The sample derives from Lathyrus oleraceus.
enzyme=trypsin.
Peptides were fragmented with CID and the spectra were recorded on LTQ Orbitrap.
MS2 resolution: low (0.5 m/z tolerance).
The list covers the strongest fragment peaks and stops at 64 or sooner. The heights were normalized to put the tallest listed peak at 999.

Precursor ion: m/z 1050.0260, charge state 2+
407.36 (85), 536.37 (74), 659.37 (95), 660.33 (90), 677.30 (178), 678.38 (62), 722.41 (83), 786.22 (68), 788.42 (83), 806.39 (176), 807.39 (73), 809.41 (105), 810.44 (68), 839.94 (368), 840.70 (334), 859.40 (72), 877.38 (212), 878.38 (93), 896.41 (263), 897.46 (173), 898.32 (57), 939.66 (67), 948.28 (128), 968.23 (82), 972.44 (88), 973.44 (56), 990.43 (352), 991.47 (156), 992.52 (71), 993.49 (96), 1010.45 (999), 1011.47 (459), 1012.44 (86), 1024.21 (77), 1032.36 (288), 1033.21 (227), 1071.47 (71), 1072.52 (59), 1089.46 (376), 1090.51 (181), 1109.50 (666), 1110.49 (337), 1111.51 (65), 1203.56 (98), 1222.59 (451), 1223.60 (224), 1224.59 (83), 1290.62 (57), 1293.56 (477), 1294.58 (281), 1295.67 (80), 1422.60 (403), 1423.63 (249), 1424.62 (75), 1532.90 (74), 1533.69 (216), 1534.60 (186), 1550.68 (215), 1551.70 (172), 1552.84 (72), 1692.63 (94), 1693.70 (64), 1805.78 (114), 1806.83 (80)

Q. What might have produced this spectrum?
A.
1. GFTDKQEALVNSSWELFK (prob. 99%)

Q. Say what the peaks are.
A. y3 (407.36); y4 (536.37); b6-H2O (659.37); b6 (677.30); b6 isotope (678.38); y5 (722.41); b7-H2O (788.42); b7 (806.39); b7 isotope (807.39); y6 (809.41); y6 isotope (810.44); y14^2 (839.94); b8-H2O (859.40); b8 (877.38); y7 (896.41); y7 isotope (897.46); b9-H2O (972.44); b9 (990.43); b9 isotope (991.47); y8-NH3 (993.49); y8 (1010.45); y8 isotope (1011.47); b10-H2O (1071.47); b10 (1089.46); b10 isotope (1090.51); y9 (1109.50); y9 isotope (1110.49); b11 (1203.56); y10 (1222.59); y10 isotope (1223.60); b12 (1290.62); y11 (1293.56); y11 isotope (1294.58); y12 (1422.60); y12 isotope (1423.63); y13-NH3 (1533.69); y13-NH3 isotope (1534.60); y13 (1550.68); y13 isotope (1551.70); b15 (1692.63); b15 isotope (1693.70); b16 (1805.78); b16 isotope (1806.83)

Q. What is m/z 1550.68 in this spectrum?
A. Peak at m/z 1550.68, assigned y13: the last 13 residues (QEALVNSSWELFK), charge 1+.

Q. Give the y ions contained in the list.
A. y3, y4, y5, y6, y7, y8, y9, y10, y11, y12, y13 and y14.